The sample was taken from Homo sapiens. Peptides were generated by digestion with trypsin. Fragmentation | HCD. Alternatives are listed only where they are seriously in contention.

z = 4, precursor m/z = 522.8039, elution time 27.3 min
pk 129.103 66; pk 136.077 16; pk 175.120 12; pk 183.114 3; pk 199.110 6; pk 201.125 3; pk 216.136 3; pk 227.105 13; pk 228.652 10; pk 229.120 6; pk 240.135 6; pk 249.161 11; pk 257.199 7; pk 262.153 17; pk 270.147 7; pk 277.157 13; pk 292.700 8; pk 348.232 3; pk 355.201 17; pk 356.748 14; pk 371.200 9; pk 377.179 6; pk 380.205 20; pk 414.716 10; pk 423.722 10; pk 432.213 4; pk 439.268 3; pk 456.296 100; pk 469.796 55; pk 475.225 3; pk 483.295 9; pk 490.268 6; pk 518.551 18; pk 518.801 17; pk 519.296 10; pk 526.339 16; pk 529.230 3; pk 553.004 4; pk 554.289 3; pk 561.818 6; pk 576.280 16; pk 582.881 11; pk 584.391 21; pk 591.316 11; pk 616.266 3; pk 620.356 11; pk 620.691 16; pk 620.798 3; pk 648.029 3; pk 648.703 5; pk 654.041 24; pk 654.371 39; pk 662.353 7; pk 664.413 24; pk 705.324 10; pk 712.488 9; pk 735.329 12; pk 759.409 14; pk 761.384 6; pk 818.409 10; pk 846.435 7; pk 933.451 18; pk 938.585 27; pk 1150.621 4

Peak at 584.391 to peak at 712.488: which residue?
That is a gap of 128.097, so it matches lysine (K) (residue mass 128.095).

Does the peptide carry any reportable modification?
No, none to report.

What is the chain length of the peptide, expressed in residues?
18 residues in total.

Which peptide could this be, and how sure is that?
1. KTSDNSKYLLPEKKPLAR - secure, 99%

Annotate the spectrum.
136.077 immonium Y, 175.120 y_1, 199.110 internal PE-28, 216.136 internal SK, 227.105 internal PE, 228.652 y_4(2+), 249.161 internal YL-28, 257.199 internal KK, 277.157 internal YL, 292.700 y_5(2+), 348.232 y_6-17(2+), 355.201 internal PEK, 356.748 y_6(2+), 432.213 b_4, 439.268 y_4-17, 456.296 y_4, 469.796 y_8(2+), 483.295 internal PEKK, 518.551 precursor-17(4+), 518.801 precursor-17(4+) M+1, 526.339 y_9(2+), 529.230 b_5-17, 553.004 y_14(3+), 582.881 y_10(2+), 584.391 y_5, 616.266 b_6-17, 620.356 y_16(3+), 620.691 y_16(3+) M+1, 654.041 y_17(3+), 654.371 y_17(3+) M+1, 664.413 y_11(2+), 712.488 y_6, 761.384 b_7, 938.585 y_8, 1150.621 b_10

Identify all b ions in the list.
b4, b7 and b10.